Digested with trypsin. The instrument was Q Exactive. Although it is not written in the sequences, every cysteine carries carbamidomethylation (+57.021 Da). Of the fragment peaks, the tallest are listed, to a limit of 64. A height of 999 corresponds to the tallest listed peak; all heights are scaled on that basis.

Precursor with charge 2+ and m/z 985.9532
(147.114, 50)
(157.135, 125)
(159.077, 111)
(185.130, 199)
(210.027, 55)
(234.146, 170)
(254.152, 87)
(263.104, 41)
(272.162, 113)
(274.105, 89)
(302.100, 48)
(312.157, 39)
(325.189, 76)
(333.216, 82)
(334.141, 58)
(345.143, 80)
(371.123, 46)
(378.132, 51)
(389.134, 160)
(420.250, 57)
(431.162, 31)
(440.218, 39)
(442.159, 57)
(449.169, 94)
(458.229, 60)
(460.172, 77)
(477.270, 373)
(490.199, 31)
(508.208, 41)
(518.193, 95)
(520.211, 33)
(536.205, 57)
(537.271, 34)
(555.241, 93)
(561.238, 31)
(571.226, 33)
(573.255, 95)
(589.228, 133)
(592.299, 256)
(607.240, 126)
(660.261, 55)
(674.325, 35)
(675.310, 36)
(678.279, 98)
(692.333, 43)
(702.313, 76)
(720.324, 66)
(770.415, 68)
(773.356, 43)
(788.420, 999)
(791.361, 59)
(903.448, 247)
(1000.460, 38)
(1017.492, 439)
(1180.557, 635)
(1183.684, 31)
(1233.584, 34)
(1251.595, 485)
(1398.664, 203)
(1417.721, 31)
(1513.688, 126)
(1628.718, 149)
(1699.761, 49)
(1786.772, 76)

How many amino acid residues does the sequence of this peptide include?
19 residues.

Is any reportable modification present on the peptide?
No, none.

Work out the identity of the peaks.
147.11 [y1 +K] | 234.15 [y2 +S] | 333.22 [y3 +V] | 420.25 [y4 +S] | 477.27 [y5 +G] | 592.30 [y6 +D] | 788.42 [y8 +PV] | 903.45 [y9 +D] | 1017.49 [y10 +N] | 1180.56 [y11 +Y] | 1251.60 [y12 +A] | 1398.66 [y13 +F] | 1513.69 [y14 +D] | 1628.72 [y15 +D] | 1699.76 [y16 +A] | 185.13 [b2 +IA] | 272.16 [b3 +S] | 458.23 [b5 +AD] | 573.26 [b6 +D] | 720.32 [b7 +F] | 791.36 [b8 +A] | 770.42 [y8-H2O] | 1000.46 [y10-NH3] | 1233.58 [y12-H2O] | 254.15 [b3-H2O] | 325.19 [b4-H2O] | 440.22 [b5-H2O] | 555.24 [b6-H2O] | 702.31 [b7-H2O] | 773.36 [b8-H2O] | 157.14 [a2] | 692.33 [a7] | 159.08 [internal AS] | 263.10 [internal DF] | 274.11 [internal SAD] | 302.10 [internal ADD] | 312.16 [internal DPV] | 334.14 [internal DFA] | 345.14 [internal ASAD] | 378.13 [internal DDF] | 389.13 [internal SADD] | 449.17 [internal ADDF] | 490.20 [internal YNDP]

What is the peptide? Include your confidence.
1. IASADDFAYNDPVDGSVSK [0.99]